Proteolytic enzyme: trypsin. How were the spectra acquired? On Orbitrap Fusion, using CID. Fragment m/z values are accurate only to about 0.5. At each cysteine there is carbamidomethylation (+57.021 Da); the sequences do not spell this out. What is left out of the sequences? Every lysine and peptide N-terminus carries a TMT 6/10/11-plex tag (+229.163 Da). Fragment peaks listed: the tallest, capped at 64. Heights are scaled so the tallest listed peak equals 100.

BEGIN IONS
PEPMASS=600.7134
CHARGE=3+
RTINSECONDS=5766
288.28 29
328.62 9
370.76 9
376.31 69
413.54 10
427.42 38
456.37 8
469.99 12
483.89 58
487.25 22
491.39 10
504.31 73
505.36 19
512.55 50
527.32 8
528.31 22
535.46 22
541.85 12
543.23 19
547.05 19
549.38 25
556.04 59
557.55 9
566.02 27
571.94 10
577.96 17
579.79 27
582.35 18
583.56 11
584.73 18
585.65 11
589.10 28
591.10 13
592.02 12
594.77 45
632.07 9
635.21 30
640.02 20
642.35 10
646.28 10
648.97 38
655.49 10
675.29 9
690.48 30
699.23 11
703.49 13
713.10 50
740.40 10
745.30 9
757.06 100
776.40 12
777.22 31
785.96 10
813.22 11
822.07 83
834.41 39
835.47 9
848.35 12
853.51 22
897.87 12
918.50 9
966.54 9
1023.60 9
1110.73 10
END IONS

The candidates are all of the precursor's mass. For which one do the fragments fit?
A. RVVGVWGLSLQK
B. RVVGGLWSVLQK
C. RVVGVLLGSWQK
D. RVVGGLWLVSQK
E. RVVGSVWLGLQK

RVVGVLLGSWQK, labeled C. b and y ions matched to peaks: 8 for A, 7 for B, 18 for C, 9 for D and 7 for E.

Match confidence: 0.99
Explained peaks: y_1 = 376.31 | y_2 = 504.31 | y_3 = 690.48 | y_4 = 777.22 | y_5 = 834.41 | b_5 = 740.40 | b_5 2+ = 370.76 | b_6 = 853.51 | b_6 2+ = 427.42 | b_7 = 966.54 | b_7 2+ = 483.89 | b_8 = 1023.60 | b_8 2+ = 512.55 | b_9 = 1110.73 | b_9 2+ = 556.04 | b_10 2+ = 648.97 | b_11 2+ = 713.10 | y_2-NH3 = 487.25 | b_10-H2O 2+ = 640.02 | parent-H2O 3+ = 594.77 | y_2 13C = 505.36 | y_5 13C = 835.47